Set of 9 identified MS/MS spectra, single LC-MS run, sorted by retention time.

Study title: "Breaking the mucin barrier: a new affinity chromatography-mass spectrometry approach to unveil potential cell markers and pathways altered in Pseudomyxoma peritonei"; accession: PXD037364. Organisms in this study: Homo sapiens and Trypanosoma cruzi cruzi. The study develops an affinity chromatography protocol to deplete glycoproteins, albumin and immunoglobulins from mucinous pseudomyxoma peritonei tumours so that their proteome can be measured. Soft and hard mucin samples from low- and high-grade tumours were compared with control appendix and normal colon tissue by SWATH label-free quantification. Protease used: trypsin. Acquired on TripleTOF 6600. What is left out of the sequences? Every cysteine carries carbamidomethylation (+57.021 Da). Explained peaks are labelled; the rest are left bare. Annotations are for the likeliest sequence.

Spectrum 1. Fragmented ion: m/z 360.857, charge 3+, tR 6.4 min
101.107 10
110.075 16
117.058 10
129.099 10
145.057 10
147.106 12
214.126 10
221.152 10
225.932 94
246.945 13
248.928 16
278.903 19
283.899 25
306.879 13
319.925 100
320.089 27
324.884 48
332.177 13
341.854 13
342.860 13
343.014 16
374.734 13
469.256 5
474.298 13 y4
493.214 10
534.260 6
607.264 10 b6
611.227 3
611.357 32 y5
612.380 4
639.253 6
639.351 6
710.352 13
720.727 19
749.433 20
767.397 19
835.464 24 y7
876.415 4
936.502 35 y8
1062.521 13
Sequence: GSTSHHLVSR (0.90)

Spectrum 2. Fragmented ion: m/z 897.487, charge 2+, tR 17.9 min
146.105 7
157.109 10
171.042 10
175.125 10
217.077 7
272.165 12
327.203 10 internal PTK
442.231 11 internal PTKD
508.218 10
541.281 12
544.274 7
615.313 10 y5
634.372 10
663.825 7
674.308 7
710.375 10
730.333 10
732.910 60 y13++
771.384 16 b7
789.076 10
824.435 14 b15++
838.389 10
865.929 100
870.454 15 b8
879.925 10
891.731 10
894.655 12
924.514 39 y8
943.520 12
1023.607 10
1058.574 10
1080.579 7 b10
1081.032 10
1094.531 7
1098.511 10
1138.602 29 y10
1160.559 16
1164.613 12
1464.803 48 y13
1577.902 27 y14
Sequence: SEIPTKDVPIVHTETK (0.99)

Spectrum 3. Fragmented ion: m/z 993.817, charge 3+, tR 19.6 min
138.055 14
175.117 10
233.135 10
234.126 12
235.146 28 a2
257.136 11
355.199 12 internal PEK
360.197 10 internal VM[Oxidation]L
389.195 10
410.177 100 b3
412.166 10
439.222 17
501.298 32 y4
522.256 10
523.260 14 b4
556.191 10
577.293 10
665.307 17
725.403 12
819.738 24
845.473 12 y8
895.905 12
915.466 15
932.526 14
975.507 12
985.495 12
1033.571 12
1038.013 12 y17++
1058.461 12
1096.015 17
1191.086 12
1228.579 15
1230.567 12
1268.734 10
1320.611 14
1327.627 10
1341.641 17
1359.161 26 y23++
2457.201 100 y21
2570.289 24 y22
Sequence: YVM[Oxidation]LPVADQDQCIRHYEGSTVPEKK (0.90)

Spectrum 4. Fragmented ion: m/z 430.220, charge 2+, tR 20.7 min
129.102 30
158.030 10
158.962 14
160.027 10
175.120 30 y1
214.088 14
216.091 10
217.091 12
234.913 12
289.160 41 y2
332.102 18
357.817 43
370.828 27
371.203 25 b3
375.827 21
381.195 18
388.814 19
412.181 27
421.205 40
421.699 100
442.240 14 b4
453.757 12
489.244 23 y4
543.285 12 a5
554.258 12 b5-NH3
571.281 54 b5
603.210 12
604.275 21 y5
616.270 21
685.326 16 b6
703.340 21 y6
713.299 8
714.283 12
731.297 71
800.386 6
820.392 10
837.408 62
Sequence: RVDAENR (0.99)

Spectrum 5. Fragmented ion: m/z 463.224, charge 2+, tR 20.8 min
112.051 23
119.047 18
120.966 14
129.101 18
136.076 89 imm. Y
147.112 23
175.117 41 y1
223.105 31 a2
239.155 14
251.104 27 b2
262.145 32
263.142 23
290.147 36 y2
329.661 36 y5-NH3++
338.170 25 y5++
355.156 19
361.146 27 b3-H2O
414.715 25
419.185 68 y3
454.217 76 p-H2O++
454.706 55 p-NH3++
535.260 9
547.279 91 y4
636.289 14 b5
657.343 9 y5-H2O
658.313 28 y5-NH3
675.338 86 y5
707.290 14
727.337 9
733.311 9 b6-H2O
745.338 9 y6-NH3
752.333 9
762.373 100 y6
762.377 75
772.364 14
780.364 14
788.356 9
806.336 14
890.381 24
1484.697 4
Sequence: YSQKEDR (0.99)

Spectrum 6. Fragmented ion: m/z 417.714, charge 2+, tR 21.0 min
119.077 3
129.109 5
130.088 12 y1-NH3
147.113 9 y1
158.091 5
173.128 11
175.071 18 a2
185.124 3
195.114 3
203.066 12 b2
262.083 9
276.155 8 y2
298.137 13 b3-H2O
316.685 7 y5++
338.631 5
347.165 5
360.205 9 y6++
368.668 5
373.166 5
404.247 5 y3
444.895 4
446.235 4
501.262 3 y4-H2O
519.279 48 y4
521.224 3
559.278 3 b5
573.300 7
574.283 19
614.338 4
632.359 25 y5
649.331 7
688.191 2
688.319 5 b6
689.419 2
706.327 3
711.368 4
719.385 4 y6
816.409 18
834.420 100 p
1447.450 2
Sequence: DSLDKEK (0.99)

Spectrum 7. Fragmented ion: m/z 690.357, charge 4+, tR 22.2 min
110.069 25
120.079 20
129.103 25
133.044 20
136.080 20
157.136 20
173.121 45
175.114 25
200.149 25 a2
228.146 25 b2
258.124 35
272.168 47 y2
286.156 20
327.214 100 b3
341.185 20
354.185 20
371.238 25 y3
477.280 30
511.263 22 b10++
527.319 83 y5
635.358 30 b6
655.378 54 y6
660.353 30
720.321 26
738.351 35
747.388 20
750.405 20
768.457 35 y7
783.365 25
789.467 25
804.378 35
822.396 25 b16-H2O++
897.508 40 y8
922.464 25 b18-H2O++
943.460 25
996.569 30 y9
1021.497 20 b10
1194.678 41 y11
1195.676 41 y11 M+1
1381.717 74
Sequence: RAVPPNNSNAAEDDLPTVELQGVVPR (0.90)

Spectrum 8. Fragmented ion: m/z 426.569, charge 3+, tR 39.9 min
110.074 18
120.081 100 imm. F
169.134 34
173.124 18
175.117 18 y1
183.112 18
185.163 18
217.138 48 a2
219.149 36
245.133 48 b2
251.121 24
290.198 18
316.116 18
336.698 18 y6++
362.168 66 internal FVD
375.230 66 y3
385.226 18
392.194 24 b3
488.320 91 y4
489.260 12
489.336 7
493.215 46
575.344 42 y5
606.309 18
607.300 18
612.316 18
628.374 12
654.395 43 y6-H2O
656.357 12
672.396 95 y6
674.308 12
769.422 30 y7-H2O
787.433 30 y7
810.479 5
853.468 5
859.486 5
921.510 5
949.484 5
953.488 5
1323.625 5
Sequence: IMFVDPSLTVR (0.99)

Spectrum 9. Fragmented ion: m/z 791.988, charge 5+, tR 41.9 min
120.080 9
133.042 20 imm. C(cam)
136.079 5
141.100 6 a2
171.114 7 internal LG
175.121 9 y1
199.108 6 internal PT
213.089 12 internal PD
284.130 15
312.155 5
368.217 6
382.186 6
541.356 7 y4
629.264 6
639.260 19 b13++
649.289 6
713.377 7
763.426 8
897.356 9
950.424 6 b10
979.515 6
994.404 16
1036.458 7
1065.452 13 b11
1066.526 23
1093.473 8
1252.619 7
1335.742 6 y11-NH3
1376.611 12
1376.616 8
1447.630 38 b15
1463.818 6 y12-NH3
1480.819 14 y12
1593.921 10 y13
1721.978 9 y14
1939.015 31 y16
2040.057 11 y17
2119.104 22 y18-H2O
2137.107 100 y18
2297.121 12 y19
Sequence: APDAGGCLHADPDLGVLCPTGCQLQEALLQQERPIR (0.90)